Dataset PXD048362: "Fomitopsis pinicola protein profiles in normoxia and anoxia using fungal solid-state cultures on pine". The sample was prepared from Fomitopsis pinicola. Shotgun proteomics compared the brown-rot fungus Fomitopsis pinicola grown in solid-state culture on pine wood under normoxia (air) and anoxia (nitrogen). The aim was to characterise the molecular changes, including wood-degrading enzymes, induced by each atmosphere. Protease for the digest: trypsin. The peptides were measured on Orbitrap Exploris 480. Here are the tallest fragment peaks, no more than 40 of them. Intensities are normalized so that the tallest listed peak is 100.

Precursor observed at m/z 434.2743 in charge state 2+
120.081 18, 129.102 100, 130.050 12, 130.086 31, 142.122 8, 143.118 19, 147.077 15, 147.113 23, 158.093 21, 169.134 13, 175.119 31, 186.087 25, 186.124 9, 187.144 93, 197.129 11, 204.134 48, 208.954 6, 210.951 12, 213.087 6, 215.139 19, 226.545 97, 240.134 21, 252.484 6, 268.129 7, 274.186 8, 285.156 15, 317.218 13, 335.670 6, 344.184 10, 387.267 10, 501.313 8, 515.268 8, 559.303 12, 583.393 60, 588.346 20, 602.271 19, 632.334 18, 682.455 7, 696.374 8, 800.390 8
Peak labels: y1 (175.119), y2 (274.186), y3 (387.267), y5 (583.393), y6 (682.455), b2 (186.087), b3 (285.156), b3-NH3 (268.129), a2 (158.093)
Ranking:
1. NAVPVLVR (0.98)
Mods: none | Formula: C39H70N12O10 | Theoretical neutral mass: 866.5338 Da | Share of listed intensity explained: 21% | Backbone bonds with an ion: 5 of 7 | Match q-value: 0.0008 | From protein: AP-1 complex subunit gamma (FOMPIDRAFT_1023632, S8E7K4) | Precursor neutral mass: 866.534 Da | Order not fixed by the main ion series: N1-A2, P4-V5